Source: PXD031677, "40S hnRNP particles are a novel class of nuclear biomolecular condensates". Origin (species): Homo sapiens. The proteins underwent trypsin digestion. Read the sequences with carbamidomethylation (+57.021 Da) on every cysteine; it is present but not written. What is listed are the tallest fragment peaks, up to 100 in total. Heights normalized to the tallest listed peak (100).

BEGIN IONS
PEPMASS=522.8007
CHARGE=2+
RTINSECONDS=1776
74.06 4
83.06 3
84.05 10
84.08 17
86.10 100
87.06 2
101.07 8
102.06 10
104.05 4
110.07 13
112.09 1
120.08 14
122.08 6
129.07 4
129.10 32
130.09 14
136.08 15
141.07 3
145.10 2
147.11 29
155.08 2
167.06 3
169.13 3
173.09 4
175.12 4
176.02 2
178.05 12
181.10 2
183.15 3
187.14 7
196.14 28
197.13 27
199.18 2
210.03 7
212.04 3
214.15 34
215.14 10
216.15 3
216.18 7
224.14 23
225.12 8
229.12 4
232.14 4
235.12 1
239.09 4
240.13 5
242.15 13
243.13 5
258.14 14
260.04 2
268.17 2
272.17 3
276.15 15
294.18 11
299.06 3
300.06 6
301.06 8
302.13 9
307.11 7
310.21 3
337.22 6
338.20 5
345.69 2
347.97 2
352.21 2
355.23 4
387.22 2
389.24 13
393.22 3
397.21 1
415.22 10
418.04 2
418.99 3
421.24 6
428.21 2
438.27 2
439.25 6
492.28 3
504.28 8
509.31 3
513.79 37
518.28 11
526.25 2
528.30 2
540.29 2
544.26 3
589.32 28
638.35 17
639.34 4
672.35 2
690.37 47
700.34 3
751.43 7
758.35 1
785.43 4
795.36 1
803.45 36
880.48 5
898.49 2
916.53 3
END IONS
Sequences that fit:
1. QLLTAEIEK - 99%
Modifications: none; Formula: C46H81N11O16; Error: +0.5 ppm; Source protein: KH domain-containing, RNA-binding, signal transduction-associated protein 1 (KHDRBS1, Q07666); Protein positions: 123-131; Measured neutral mass: 1043.587 Da; Order not shown by the fragments: none
Labelled peaks: 147.11 = y1; 276.15 = y2; 389.24 = y3; 518.28 = y4; 589.32 = y5; 690.37 = y6; 345.69 = y6++; 803.45 = y7; 916.53 = y8; 242.15 = b2; 355.23 = b3; 898.49 = b8; 129.10 = y1-H2O; 130.09 = y1-NH3; 258.14 = y2-H2O; 672.35 = y6-H2O; 785.43 = y7-H2O; 393.22 = y7-H2O++; 224.14 = b2-H2O; 225.12 = b2-NH3; 337.22 = b3-H2O; 338.20 = b3-NH3; 438.27 = b4-H2O; 439.25 = b4-NH3; 509.31 = b5-H2O; 638.35 = b6-H2O; 751.43 = b7-H2O; 880.48 = b8-H2O; 101.07 = a1; 214.15 = a2; 513.79 = parent-H2O++; 145.10 = int. TA-CO; 155.08 = int. TA-H2O; 173.09 = int. TA; 187.14 = int. LT-CO; 197.13 = int. LT-H2O; 215.14 = int. LT; 243.13 = int. EI; 302.13 = int. TAE; 415.22 = int. LTAE; 74.06 = imm T; 84.05 = imm E-H2O; 84.08 = imm K-NH3; 86.10 = imm L/I; 102.06 = imm E